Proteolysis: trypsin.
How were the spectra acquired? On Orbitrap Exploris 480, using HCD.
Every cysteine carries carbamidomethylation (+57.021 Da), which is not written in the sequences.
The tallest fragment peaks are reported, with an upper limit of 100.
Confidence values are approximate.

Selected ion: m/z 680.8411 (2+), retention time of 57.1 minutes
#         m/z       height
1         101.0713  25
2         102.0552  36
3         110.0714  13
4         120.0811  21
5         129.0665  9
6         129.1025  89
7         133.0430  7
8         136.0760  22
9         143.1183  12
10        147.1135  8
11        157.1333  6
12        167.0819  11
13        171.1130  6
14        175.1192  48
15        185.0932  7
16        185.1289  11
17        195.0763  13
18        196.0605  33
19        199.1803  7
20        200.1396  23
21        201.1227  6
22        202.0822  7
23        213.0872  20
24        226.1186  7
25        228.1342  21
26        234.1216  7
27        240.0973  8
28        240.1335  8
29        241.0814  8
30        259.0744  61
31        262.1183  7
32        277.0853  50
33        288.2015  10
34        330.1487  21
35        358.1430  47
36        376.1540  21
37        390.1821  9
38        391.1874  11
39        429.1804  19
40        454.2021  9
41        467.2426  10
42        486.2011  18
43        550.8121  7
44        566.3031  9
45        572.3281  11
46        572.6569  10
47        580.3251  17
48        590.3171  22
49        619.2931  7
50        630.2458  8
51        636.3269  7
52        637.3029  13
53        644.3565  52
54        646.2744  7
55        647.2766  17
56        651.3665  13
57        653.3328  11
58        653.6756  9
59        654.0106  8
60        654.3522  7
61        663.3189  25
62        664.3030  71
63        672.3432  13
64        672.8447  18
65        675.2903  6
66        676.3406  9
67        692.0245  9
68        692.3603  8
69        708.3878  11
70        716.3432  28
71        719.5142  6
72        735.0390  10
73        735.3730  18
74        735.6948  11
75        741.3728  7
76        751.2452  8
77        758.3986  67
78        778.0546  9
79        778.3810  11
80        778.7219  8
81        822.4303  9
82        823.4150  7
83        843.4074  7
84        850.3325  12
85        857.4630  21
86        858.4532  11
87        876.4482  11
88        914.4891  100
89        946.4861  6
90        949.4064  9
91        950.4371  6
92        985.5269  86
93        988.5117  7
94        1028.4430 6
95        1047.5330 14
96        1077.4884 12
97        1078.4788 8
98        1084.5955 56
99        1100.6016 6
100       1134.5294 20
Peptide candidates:
1. EM[Oxidation]VAGVNPCVIR	99%
Modifications: oxidation on M2
Molecular formula: C56H97N17O18S2
Mass error: +2.8 ppm
Explained intensity: 42%
Bond coverage: 8 of 11
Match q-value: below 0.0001
Observed mass: 1359.668 Da
Order not fixed by the main ion series: E1-M2, P8-V10
Ion assignments:
- a1, 102.0552
- immonium C(cam), 133.0430
- y1, 175.1192
- b2-CH4SO, 213.0872
- internal VAG, 228.1342
- b2-H2O, 259.0744
- b2, 277.0853
- y2, 288.2015
- b3-H2O, 358.1430
- b3, 376.1540
- b4-H2O, 429.1804
- b5-H2O, 486.2011
- y5, 644.3565
- y6-NH3, 741.3728
- y6, 758.3986
- y7, 857.4630
- y8, 914.4891
- y9, 985.5269
- y10, 1084.5955
Likely co-fragmented peptide: RFYLAGNQEQEFLKYQQQQQGGSQSQKGK, 5+, precursor 681.54. Ions: y1 147.1135, b3 467.2426, b4 580.3251, b5 651.3665, b6 708.3878, b7 822.4303